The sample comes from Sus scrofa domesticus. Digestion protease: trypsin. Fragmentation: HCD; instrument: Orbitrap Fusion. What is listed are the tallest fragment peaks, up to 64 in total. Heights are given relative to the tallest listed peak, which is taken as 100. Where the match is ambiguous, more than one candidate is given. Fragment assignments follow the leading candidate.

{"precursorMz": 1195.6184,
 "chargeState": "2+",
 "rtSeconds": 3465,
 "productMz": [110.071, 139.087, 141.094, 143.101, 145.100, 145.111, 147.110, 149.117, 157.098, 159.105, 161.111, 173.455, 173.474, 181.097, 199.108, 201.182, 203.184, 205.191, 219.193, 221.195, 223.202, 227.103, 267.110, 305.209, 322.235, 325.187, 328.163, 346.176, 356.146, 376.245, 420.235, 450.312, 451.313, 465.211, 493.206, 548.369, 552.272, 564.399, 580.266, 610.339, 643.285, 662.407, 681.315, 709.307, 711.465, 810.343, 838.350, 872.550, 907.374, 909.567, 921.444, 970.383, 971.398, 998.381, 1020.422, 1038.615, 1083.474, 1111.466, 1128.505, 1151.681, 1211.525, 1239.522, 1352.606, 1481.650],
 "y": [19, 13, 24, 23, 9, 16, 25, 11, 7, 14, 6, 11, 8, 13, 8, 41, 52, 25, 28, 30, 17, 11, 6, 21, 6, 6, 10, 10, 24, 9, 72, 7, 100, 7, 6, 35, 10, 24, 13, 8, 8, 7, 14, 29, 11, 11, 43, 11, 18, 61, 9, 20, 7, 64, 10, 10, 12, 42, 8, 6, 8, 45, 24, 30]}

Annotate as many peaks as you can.
181.097 internal-PT-H2O | 199.108 internal-PT | 227.103 internal-EP | 305.209 intact tag | 328.163 internal-PTF-H2O | 346.176 internal-PTF | 420.235 b1 | 451.313 y1 | 552.272 a2 | 564.399 y2 | 580.266 b2 | 681.315 a3 | 709.307 b3 | 711.465 y3 | 838.350 b4 | 909.567 y5 | 970.383 a5 | 998.381 b5 | 1038.615 y6 | 1083.474 a6 | 1111.466 b6 | 1151.681 y7 | 1211.525 a7 | 1239.522 b7 | 1352.606 b8 | 1481.650 b9

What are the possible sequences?
(itraq8)-DC(cam)EEC(cam)IQLEPTFIK(itraq8)
ID confidence: near certain

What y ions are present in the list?
y1, y2, y3, y5, y6 and y7.